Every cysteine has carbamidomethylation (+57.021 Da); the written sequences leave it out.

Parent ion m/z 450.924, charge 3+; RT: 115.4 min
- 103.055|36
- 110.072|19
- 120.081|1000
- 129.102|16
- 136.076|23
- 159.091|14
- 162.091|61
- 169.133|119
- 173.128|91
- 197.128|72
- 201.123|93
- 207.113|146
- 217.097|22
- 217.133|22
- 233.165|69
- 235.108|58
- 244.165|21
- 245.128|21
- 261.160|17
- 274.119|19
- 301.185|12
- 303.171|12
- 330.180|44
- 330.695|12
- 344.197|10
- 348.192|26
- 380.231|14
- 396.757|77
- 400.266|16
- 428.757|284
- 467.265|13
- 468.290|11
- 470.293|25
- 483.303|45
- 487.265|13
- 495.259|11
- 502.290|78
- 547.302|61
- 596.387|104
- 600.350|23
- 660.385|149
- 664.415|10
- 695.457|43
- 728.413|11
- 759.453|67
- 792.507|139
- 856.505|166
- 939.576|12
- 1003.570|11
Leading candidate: FSLFPVIM[+15.9949]RPK
Assignment confidence: high
PTMs: oxidation on M8
Calculated mass: 1349.7530 Da
Explained intensity: 92%
Bonds covered: 8 of 10
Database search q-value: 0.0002
Measured neutral mass: 1349.750 Da
Fragment matches:
120.081,immonium F
129.102,y1-H2O
169.133,int(PV-CO)
173.128,int(SL-CO)
197.128,int(PV)
201.123,int(SL)
207.113,a2
217.097,b2-H2O
217.133,int(FP-CO)
233.165,int(LF-CO)
235.108,b2
244.165,y2
245.128,int(FP)
261.160,int(LF)
330.180,b3-H2O
330.695,y5^2
344.197,int(FPV)
348.192,b3
380.231,y6^2
396.757,y7-CH4SO^2
400.266,y3
428.757,y7^2
467.265,a4
470.293,y8-CH4SO^2
483.303,y4-CH4SO
495.259,b4
502.290,y8^2
547.302,y4
596.387,y5-CH4SO
660.385,y5
695.457,y6-CH4SO
759.453,y6
792.507,y7-CH4SO
856.505,y7
939.576,y8-CH4SO
1003.570,y8

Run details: This sample is of Aedes aegypti aegypti origin. Eggshells enriched by Dounce homogenization and filtration, extracted in 6 M guanidine HCl, ethanol precipitated, run 1 cm into SDS-PAGE gel, in-gel trypsin/LysC digestion, Q Exactive Plus nanoESI LC-MS/MS. Sample conditions: material: eggshell from mature ovarian follicles; extract: 6 M guanidine hydrochloride extraction, gel band; time: 4 days after blood meal. The proteins underwent trypsin digestion. The peptides were measured on Q Exactive Plus.